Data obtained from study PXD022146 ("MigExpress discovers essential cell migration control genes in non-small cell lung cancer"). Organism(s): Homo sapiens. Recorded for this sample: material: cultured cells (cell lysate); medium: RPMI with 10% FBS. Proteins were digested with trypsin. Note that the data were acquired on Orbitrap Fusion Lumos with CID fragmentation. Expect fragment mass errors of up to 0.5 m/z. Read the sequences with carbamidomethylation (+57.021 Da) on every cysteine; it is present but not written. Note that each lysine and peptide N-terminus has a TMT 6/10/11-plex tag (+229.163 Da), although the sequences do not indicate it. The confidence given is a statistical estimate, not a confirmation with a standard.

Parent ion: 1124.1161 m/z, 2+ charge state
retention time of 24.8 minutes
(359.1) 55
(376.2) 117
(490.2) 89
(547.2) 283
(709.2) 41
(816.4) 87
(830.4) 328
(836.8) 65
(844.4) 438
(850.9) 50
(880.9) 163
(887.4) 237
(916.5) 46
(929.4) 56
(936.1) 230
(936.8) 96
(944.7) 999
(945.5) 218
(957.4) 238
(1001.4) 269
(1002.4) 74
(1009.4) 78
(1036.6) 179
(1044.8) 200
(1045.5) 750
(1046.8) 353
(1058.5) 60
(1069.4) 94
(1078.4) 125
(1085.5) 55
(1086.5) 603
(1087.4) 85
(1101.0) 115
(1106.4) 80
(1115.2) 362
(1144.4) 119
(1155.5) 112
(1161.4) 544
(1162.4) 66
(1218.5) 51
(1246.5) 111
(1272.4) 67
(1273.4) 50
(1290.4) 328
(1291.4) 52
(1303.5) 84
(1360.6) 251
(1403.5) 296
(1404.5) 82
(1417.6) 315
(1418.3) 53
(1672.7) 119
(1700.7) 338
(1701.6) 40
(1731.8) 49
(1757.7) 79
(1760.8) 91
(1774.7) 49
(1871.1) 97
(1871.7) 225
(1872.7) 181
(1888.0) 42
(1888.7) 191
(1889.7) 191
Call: EGAKLECGGGPWGNK
Reliability: 99%
Modified residues: only the fixed ones; Elemental formula: C90[13C]12H162N23[15N]3O28S; Monoisotopic mass: 2246.2086 Da; Explained intensity: 74%; Backbone bonds with an ion: 13 of 14; Species: Homo sapiens
Marked peaks:
376.2	y1
490.2	y2
547.2	y3
709.2	b10(2+)
816.4	a4
830.4	y5
844.4	b4
850.9	b12(2+)
880.9	y12(2+)
887.4	y6
916.5	y13(2+)
929.4	a5
944.7	y14(2+)
957.4	b5
1001.4	y8
1002.4	y8 13C
1058.5	a6
1069.4	b6-NH3
1086.5	b6
1087.4	b6 13C
1115.2	parent-H2O(2+)
1144.4	y9-NH3
1161.4	y9
1162.4	y9 13C
1218.5	a7
1246.5	b7
1272.4	y10-H2O
1290.4	y10
1291.4	y10 13C
1303.5	b8
1360.6	b9
1403.5	y11
1404.5	y11 13C
1417.6	b10
1672.7	a12
1700.7	b12
1701.6	b12 13C
1757.7	b13
1760.8	y12
1871.7	b14
1872.7	b14 13C
1888.7	y14
1889.7	y14 13C